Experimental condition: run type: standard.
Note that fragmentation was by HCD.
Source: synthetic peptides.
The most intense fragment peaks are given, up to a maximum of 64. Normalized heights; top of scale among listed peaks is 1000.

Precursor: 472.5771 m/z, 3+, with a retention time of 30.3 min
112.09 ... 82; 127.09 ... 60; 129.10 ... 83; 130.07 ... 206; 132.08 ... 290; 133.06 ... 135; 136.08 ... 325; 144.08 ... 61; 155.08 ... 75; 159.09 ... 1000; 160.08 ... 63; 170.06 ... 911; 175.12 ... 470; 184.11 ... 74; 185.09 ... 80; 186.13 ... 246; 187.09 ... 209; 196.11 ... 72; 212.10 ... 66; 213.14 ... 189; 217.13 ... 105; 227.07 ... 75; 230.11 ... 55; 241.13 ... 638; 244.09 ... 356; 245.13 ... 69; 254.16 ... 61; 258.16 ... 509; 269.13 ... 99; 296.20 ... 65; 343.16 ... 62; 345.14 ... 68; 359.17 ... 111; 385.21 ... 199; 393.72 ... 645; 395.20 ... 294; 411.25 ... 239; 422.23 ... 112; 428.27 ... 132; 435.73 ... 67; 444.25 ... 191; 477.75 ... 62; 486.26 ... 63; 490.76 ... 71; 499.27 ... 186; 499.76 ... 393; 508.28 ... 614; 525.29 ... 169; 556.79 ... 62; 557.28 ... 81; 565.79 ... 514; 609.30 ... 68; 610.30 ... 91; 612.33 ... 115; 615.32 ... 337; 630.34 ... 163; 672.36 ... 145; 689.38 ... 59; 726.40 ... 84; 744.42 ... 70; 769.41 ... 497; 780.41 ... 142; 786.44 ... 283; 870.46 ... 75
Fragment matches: 112.09 = imm(R-NH3); 159.09 = imm(W); 175.12 = y1; 184.11 = int. NP-CO; 212.10 = int. NP; 217.13 = int. PF-CO; 230.11 = int. QT; 244.09 = int. DQ; 245.13 = int. PF; 254.16 = int. PR; 258.16 = a2; 343.16 = int. VDQ; 345.14 = int. DQT; 359.17 = int. PFN; 385.21 = y6-NH3++; 393.72 = y6++; 411.25 = y3-NH3; 428.27 = y3; 435.73 = y7-NH3++; 444.25 = y7++; 499.27 = y8-H2O++; 499.76 = y8-NH3++; 508.28 = y8++; 525.29 = y4-NH3; 556.79 = y9-H2O++; 557.28 = y9-NH3++; 565.79 = y9++; 612.33 = int. PFNPR; 615.32 = y10++; 672.36 = y5-NH3; 689.38 = y5; 769.41 = y6-NH3; 786.44 = y6; 870.46 = y7-NH3
Possible peptides: {"WVDQTPFNPRR": "99%"}
Modified residues: none; Molecular formula: C64H94N20O17; Monoisotopic mass: 1414.7106 Da; Precursor mass error: -0.8 ppm; Explained intensity: 61%; Observed mass: 1414.709 Da